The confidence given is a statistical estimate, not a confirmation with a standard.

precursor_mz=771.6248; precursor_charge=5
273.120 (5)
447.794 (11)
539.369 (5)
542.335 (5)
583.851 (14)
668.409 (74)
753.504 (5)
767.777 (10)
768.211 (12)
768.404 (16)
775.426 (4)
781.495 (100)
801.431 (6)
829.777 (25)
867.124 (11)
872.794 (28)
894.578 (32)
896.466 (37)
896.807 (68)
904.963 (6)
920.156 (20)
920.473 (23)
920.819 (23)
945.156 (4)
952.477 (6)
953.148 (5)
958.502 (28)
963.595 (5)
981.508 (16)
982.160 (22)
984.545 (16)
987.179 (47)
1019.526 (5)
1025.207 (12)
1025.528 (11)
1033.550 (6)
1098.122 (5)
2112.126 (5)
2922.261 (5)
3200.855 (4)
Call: VRGLIEIISNAAEYENIPIRHHEDNLLRQLAQK with an M+1 precursor, probability 0.90
Modifications: none
Elemental formula: C169H278N52O51
Calculated monoisotopic mass: 3852.0759 Da
Explained intensity: 69%
Bonds covered: 13 of 32
Species: Homo sapiens
Residues the ladder does not order: V1-I5, S9-N10, N16-I17, P18-R20, H21-D24, N25-K33
Assignments: 273.120 [int. SNA] | 447.794 [b8 2+] | 539.369 [b5] | 542.335 [y9 2+] | 583.851 [b11 2+] | 668.409 [b6] | 753.504 [a7] | 775.426 [y19 3+] | 781.495 [b7] | 801.431 [y13 2+] | 829.777 [y20 3+] | 872.794 [y21 3+] | 894.578 [b8] | 896.466 [y22 3+] | 896.807 [y22 3+ M+1] | 920.156 [y23 3+] | 963.595 [b9-H2O] | 984.545 [y16 2+] | 987.179 [y25 3+] | 1098.122 [y18 2+]

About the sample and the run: The sample derives from Homo sapiens. Conditions of this sample: strain: U2OS; treatment: hydroxyurea; time: 2 h; extract: His10-SUMO-2 conjugate purification (denaturing). The digesting enzyme was trypsin. Ions fragmented via HCD.